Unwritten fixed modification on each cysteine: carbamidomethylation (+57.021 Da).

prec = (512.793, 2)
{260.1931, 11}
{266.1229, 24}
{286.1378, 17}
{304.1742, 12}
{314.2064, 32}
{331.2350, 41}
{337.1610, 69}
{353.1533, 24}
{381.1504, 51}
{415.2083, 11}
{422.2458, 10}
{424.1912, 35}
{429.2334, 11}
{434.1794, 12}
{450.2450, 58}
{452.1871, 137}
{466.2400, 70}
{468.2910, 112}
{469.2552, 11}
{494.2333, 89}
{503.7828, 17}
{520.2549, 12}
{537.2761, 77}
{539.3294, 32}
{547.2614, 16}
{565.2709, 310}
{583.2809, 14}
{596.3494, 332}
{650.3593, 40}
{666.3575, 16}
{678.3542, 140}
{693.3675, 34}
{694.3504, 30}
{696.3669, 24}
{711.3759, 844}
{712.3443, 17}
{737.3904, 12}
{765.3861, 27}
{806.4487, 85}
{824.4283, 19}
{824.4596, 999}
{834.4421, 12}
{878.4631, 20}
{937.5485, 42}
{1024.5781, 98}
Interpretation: SIIDGAHALK [secure, 99%]
Modified residues: none
Chemical formula: C45H77N13O14
Explained intensity: 72%
Cleavages seen: 9 of 9
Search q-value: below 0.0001
From protein: Altered inheritance of mitochondria protein 6 (AIM6, Q07716)
Protein positions: 337-346
Protein's organism: Saccharomyces cerevisiae
Peak assignments:
ion	m/z
y2	260.19
int GAH	266.12
int IDG	286.14
b3	314.21
y3	331.24
int GAHA	337.16
int DGAH	381.15
b4	429.23
y4	468.29
prec-18^2+	503.78
y5	539.33
y6	596.35
a7	666.36
y7-18	693.37
b7	694.35
y7	711.38
a8	737.39
b8	765.39
y8-18	806.45
y8	824.46
b9	878.46
y9	937.55
prec	1024.58

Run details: Sample origin: Saccharomyces cerevisiae. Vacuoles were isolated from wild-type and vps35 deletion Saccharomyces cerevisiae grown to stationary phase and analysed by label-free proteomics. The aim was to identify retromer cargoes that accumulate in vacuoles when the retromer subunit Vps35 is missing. Recorded for this sample: strain: BY4741; material: isolated vacuoles; genotype: wild type; time: stationary phase. The sample was digested using trypsin. Instrument used: timsTOF Pro.